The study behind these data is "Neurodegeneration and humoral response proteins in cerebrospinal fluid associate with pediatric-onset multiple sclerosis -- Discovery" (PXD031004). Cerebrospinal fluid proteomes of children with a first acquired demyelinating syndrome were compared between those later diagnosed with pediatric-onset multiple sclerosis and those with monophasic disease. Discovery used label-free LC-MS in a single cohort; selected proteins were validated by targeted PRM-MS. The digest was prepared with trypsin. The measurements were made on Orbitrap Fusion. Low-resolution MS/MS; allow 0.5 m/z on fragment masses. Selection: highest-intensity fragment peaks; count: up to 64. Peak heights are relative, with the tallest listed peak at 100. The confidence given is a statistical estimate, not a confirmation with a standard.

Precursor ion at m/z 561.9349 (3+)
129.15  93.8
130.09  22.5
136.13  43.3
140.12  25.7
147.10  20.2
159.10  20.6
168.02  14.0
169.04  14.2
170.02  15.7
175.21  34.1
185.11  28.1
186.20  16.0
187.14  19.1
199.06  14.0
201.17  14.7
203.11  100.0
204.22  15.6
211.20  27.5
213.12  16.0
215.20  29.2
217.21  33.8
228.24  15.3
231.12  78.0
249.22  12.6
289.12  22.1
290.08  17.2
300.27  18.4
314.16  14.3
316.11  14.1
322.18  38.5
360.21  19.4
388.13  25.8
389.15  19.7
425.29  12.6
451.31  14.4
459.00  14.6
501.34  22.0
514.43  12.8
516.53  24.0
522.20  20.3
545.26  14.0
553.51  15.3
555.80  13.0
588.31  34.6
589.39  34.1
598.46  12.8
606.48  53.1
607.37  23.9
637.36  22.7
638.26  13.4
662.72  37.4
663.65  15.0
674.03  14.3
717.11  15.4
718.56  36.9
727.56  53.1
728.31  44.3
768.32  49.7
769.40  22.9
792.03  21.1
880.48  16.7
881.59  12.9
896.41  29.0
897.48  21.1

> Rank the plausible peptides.
TEEISEVKMDAEFR (firm, 99%)

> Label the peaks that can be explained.
y1: 175.21
y2: 322.18
y3: 451.31
y4: 522.20
y5: 637.36
y6: 768.32
y7: 896.41
y10^2+: 606.48
y11^2+: 662.72
y12^2+: 727.56
y13^2+: 792.03
b2: 231.12
b3: 360.21
b8^2+: 459.00
b2-H2O: 213.12
a2: 203.11
y6 iso1: 769.40
y7 iso1: 897.48

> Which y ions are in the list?
y1, y2, y3, y4, y5, y6, y7, y10, y11, y12 and y13.